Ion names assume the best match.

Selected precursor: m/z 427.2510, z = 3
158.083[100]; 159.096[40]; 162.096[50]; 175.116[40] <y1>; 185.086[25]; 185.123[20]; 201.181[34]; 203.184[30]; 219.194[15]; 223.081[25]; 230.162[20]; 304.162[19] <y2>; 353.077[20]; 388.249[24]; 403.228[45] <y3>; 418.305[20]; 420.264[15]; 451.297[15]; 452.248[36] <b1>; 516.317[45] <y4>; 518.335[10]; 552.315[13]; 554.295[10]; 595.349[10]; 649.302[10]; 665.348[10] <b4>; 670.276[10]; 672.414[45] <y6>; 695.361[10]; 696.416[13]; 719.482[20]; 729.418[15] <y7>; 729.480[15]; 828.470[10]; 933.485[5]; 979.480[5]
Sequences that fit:
1. (+304.21)-M(+15.99)VGGVLVER, 0.99
Mods: an iTRAQ 8-plex tag on the N-terminus and oxidation on M1 | Formula: C48[13C]7H98N15[15N]O16S | Theoretical neutral mass: 1278.7273 Da | Error: +3.0 ppm | Matched intensity: 30% | Bond coverage: 8 of 8 | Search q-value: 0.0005 | Protein's organism: Homo sapiens | Neutral mass: 1278.731 Da | Stretches of unproven order: none

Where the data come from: The sample was obtained from Homo sapiens. Recorded for this sample: strain: Calu-3; material: cells. The peptides result from digestion with trypsin. The experiment used TripleTOF 5600 as its mass spectrometer.